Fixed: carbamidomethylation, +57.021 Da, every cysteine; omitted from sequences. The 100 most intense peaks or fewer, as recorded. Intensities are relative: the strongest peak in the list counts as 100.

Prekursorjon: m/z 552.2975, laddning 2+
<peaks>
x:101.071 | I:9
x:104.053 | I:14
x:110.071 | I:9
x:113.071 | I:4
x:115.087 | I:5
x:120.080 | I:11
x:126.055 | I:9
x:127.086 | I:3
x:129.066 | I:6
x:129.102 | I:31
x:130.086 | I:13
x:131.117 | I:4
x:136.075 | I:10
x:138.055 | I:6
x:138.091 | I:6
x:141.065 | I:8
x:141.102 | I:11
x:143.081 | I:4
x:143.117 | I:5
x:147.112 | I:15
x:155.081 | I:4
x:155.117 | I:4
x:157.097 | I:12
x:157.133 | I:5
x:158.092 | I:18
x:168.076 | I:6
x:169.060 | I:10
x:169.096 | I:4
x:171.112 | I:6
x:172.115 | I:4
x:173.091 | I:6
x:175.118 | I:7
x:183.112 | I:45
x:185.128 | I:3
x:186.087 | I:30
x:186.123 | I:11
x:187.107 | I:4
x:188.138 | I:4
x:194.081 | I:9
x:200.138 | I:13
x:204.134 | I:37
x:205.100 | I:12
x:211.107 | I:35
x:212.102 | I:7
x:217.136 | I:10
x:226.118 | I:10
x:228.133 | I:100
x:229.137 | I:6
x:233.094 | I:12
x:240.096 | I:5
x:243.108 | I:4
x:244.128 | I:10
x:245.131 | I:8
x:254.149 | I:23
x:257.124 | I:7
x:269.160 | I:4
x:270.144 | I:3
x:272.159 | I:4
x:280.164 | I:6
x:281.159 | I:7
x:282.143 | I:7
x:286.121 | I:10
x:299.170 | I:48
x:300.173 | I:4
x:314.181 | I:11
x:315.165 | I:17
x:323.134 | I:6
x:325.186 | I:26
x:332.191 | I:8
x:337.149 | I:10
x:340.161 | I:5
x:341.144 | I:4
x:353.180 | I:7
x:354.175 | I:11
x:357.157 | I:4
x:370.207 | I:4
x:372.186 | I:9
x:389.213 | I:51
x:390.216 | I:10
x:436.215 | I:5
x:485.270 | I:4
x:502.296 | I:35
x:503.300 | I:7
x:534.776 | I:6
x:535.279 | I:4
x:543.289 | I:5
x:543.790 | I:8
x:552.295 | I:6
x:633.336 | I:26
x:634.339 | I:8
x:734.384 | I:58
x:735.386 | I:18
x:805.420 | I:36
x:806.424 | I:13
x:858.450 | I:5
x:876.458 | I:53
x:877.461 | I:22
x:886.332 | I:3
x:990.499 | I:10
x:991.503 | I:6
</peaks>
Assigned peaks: 147.11 is y1 +K; 204.13 is y2 +G; 332.19 is y3 +Q; 389.21 is y4 +G; 502.30 is y5 +L; 633.34 is y6 +M; 734.38 is y7 +T; 805.42 is y8 +A; 876.46 is y9 +A; 990.50 is y10 +N; 228.13 is b2 +LN; 299.17 is b3 +A; 370.21 is b4 +A; 129.10 is y1-H2O; 130.09 is y1-NH3; 186.12 is y2-H2O; 187.11 is y2-NH3; 314.18 is y3-H2O; 315.17 is y3-NH3; 372.19 is y4-NH3; 485.27 is y5-NH3; 858.45 is y9-H2O; 211.11 is b2-NH3; 281.16 is b3-H2O; 282.14 is b3-NH3; 353.18 is b4-NH3; 200.14 is a2; 543.29 is p-H2O++; 552.30 is p++; 115.09 is int(AA-CO); 143.08 is int(AA); 143.12 is int(LG-CO); 155.08 is int(AT-H2O); 158.09 is int(NA-CO); 171.11 is int(LG); 173.09 is int(AT); 186.09 is int(NA); 205.10 is int(TM-CO); 217.14 is int(ML-CO); 226.12 is int(AAT-H2O); 233.09 is int(TM); 243.11 is int(GQG); 244.13 is int(AAT); 245.13 is int(ML); 257.12 is int(NAA); 101.07 is imm. Q; 104.05 is imm. M; 229.14 is b2 13C; 300.17 is b3 13C; 390.22 is y4 13C; 503.30 is y5 13C; 634.34 is y6 13C; 735.39 is y7 13C; 806.42 is y8 13C; 877.46 is y9 13C; 991.50 is y10 13C
Best candidate: LNAATMLGQGK
How sure: firm, 99%
Formula: C46H82N14O15S
Monoisotopic mass: 1102.5805 Da
Backbone bonds with an ion: 10 of 10
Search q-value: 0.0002
Protein match: Multifunctional fusion protein (Bma-alh-6, A0A0J9Y7J2)
Position in protein: 150-160
Organism: Brugia malayi
Observed mass: 1102.580 Da
Order not fixed by the main ion series: none

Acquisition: Sample origin: Brugia malayi. Worm lysis in SDS/DTT, FASP trypsin digestion, optional Fbs1-GYR N-glycopeptide enrichment, PNGase F deglycosylation in 18O water; nanoLC C18 (Aurora 25 cm) 180 min gradient, Q Exactive, top-10 stepped-energy HCD, technical triplicates. The sample: material: microfilariae; time: microfilariae; treatment: PNGase F deglycosylation in 18O water; extract: total tryptic peptides (no enrichment). Enzymatic digestion was performed using trypsin. Fragment spectra were generated by HCD and measured on Q Exactive.